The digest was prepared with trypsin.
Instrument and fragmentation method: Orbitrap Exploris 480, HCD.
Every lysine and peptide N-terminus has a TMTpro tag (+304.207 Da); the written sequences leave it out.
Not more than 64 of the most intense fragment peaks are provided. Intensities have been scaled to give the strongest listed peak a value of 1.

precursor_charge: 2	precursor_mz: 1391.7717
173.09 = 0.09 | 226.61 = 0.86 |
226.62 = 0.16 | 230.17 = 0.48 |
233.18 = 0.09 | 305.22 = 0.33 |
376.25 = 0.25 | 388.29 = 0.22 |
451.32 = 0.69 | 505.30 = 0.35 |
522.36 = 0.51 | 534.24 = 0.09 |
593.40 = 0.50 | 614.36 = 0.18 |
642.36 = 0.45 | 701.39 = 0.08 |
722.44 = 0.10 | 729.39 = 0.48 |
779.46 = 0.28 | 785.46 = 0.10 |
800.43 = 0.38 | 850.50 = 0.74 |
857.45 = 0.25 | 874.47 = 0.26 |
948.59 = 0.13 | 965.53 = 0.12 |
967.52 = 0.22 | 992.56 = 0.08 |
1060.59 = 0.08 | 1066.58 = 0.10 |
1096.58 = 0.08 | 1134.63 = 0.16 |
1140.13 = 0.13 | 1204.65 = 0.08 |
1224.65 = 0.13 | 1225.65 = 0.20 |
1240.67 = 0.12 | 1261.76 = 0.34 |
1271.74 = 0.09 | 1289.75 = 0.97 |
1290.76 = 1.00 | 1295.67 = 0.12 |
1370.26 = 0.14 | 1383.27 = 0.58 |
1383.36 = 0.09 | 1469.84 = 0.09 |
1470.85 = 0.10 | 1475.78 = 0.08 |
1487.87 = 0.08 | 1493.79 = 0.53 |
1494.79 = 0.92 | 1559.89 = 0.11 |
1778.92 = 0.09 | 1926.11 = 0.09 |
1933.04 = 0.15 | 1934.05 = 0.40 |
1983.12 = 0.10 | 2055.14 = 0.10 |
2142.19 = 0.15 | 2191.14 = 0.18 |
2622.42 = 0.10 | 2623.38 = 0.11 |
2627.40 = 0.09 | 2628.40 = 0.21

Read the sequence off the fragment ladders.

Precursor neutral mass is 2781.529 Da (m/z 1391.7717, charge state 2+).

y series from the C-terminal end, starting value H2O + H+ (19.018):
y1 451.32: +432.30 = K(+304.21)
y2 522.36: +71.04 = A
y3 593.40: +71.04 = A
y4 722.44: +129.04 = E
y5 779.46: +57.02 = G
y6 850.50: +71.04 = A
y7 965.53: +115.03 = D
y8 1066.58: +101.05 = T
y10 1224.65: +158.07 = perhaps A + S, or G + T (order unknown)
y11 1295.67: +71.02 = A
y13 1493.79: +198.12 = perhaps P + T, or V + V (order unknown)
y14 1926.11: +432.32 = K(+304.21)
y15 1983.12: +57.01 = G
Step from the final y ion to the whole peptide (MH+): 799.42 = an open gap

For the b series, read from the N-terminus and start from a proton (1.007):
b1 376.25: +375.24 = A with the terminal +304.21
b2 505.30: +129.05 = E
b3 642.36: +137.06 = H
b4 729.39: +87.03 = S
b5 800.43: +71.04 = A
b6 857.45: +57.02 = G
b7 1289.75: +432.30 = K(+304.21)
b? 1933.04: +643.29 = an open gap

The steps fix AEHSAGK<gap 198.12>A<gap 158.07>TDAGEAAK, where a mass stands for residues that they leave open.

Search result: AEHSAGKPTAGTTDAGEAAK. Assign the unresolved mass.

198.12 = PT (calculated 198.100)
158.07 = GT (calculated 158.069)
Whole peptide: calculated 2781.508 Da, measured 2781.529.

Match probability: 0.99
Peak identities: {"173.09": "internal TA", "305.22": "whole tag", "376.25": "b1", "451.32": "y1", "505.30": "b2", "522.36": "y2", "593.40": "y3", "614.36": "a3", "642.36": "b3", "701.39": "a4", "722.44": "y4", "729.39": "b4", "779.46": "y5", "800.43": "b5", "850.50": "y6", "857.45": "b6", "965.53": "y7", "1066.58": "y8", "1224.65": "y10", "1261.76": "a7", "1271.74": "b7-H2O", "1289.75": "b7", "1290.76": "b7 13C", "1295.67": "y11", "1383.27": "p-NH3^2", "1469.84": "b9-H2O", "1470.85": "b9-H2O 13C", "1475.78": "y13-H2O", "1493.79": "y13", "1494.79": "y13 13C", "1926.11": "y14", "1933.04": "b14", "1983.12": "y15"}